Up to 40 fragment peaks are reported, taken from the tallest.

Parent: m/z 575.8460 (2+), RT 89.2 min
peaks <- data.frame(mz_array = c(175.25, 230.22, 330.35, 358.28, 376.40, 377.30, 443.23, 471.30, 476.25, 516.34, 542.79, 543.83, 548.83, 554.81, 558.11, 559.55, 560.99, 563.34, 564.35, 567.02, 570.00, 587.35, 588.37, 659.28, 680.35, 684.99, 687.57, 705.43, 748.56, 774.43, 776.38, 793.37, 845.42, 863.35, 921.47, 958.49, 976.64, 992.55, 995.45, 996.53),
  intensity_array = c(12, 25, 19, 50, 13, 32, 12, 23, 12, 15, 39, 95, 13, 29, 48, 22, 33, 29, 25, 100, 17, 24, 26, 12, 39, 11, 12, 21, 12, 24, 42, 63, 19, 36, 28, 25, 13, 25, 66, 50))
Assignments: 175.25: y1 +R, 680.35: y6, 793.37: y7 +I, 358.28: b1 +(+229.16)-Q, 471.30: b2 +I, 558.11: b3 +S, 705.43: b4 +F, 776.38: b5 +A, 863.35: b6 +S, 976.64: b7 +L, 845.42: b6-H2O, 958.49: b7-H2O, 330.35: a1, 443.23: a2, 567.02: prec-H2O 2+
ID: (+229.16)-QISFASLR
Confidence in the match: very high
Other contenders: none
Mass error: +5.7 ppm; Bonds covered: 7 of 7; Protein's organism: Mus musculus; Measured neutral mass: 1149.677 Da; Residues whose order the peaks leave open: none

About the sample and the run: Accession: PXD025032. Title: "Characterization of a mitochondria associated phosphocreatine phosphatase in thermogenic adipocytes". Sample from Mus musculus. The protease used was trypsin. Fragmentation by CID; spectra measured on Orbitrap Fusion Lumos. Fragment tolerance: 0.5 m/z.